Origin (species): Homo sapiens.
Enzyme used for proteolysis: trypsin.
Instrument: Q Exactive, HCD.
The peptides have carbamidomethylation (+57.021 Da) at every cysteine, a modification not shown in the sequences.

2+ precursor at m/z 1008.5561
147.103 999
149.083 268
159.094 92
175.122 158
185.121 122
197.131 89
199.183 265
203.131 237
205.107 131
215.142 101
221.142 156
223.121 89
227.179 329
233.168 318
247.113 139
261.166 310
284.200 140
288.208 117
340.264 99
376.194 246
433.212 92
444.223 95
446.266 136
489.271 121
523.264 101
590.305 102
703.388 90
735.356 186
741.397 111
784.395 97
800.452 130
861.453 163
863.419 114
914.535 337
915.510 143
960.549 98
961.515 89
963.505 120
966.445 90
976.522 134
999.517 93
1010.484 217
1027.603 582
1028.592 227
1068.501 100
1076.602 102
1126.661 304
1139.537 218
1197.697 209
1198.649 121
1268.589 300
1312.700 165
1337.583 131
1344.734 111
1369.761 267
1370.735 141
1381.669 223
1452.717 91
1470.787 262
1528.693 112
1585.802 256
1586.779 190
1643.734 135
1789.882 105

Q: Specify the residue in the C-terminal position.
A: Arginine, R.

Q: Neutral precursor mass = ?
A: 2015.098 Da. Working: subtract the proton mass 1.00728 from the m/z, then multiply by 2.

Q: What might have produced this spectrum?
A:
  ILGFDTGDAVLNEAAQILR [confident, 99%]

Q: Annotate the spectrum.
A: 175.122 = y1, 199.183 = a2, 227.179 = b2, 284.200 = b3, 288.208 = y2, 433.212 = internal LGFD, 784.395 = y15-H2O²⁺, 800.452 = y7, 999.517 = parent-H2O²⁺, 1027.603 = y9, 1126.661 = y10, 1197.697 = y11, 1312.700 = y12, 1369.761 = y13, 1470.787 = y14, 1585.802 = y15, 1789.882 = y17

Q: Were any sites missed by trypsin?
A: Count: 0.

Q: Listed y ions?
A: y1, y2, y7, y9, y10, y11, y12, y13, y14, y15 and y17.

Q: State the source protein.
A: RNA transcription, translation and transport factor protein (RTRAF, Q9Y224), residues 187 to 205.

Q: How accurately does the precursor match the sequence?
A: The error is +14.3 ppm, given a calculated m/z of 1008.5417.